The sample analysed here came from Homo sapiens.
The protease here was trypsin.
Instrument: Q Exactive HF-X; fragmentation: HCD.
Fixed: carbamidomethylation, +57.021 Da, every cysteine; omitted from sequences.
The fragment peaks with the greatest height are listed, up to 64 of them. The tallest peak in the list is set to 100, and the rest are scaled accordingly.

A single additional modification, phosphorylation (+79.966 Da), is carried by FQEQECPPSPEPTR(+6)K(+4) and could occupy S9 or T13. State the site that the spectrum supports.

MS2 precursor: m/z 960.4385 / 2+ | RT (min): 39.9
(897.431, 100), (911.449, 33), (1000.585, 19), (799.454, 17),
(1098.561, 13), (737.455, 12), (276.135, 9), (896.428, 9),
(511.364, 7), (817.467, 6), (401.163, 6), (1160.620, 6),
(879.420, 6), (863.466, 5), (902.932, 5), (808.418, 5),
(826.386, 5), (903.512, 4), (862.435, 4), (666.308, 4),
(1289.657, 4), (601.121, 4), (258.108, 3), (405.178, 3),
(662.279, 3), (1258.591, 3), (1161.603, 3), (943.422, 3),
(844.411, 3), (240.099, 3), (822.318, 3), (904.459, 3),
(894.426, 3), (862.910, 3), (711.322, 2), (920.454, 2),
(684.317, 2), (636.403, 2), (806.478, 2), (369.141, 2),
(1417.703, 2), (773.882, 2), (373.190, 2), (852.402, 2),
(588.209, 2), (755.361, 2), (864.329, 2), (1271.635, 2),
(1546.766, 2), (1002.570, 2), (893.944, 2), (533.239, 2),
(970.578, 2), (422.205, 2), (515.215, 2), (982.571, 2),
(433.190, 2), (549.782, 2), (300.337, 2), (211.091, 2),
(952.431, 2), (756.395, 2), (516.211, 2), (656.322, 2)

It sits on S9: FQEQECPPS(ph)PEPTR(+6)K(+4). Agreement with y4+ at 511.364 and y6+ at 737.455 is found for S9 but not for T13.

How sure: secure
Interpreted peaks: 911.45 p-H3PO4++; 1000.59 y9-H3PO4+; 1098.56 y9+; 737.46 y6+; 276.14 b2+; 511.36 y4+; 1160.62 y10-H3PO4+; 1289.66 y11-H3PO4+; 405.18 b3+; 662.28 b5+; 1258.59 y10+; 822.32 b6+; 904.46 y7+; 806.48 y7-H3PO4+; 1417.70 y12-H3PO4+; 773.88 y13-H3PO4++; 588.21 int. PPS(ph)PE; 1546.77 y13-H3PO4+; 533.24 b4+; 515.22 int. QEQE; 549.78 y9++; 516.21 b4-NH3+